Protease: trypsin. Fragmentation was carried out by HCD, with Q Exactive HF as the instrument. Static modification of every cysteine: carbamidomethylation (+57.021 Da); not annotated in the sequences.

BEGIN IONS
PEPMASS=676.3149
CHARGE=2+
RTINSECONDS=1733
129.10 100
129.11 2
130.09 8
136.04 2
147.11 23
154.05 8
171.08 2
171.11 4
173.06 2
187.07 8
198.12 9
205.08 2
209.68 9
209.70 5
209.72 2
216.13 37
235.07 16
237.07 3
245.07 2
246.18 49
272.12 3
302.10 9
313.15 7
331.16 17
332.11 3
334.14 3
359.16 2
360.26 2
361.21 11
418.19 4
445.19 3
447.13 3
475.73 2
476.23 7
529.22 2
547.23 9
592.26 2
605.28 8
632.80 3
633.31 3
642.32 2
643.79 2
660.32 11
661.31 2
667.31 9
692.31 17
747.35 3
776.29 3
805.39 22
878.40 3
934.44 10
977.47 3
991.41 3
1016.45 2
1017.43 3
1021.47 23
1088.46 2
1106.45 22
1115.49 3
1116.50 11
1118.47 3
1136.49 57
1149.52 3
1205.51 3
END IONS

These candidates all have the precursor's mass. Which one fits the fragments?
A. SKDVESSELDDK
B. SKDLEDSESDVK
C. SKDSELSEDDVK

C; SKDSELSEDDVK. For the b and y ions, the match counts are 7 for A, 11 for B and 20 for C.

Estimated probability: 99%
Annotated peaks: y1-H2O+ = 129.10 | y10+ = 1136.49 | y2+ = 246.18 | b2+ = 216.13 | y9+ = 1021.47 | y1+ = 147.11 | b10+ = 1106.45 | y7+ = 805.39 | b3+ = 331.16 | y6+ = 692.31 | b6+ = 660.32 | y3+ = 361.21 | y8+ = 934.44 | b2-H2O+ = 198.12 | b5+ = 547.23 | precursor-H2O++ = 667.31 | y1-NH3+ = 130.09 | y5+ = 605.28 | y4+ = 476.23 | b3-H2O+ = 313.15 | b4+ = 418.19 | internal DSE = 332.11 | internal DSEL = 445.19 | y11++ = 632.80 | b11+ = 1205.51 | b9+ = 991.41 | internal SEDD = 447.13 | b7+ = 747.35 | b5-H2O+ = 529.22 | internal ED = 245.07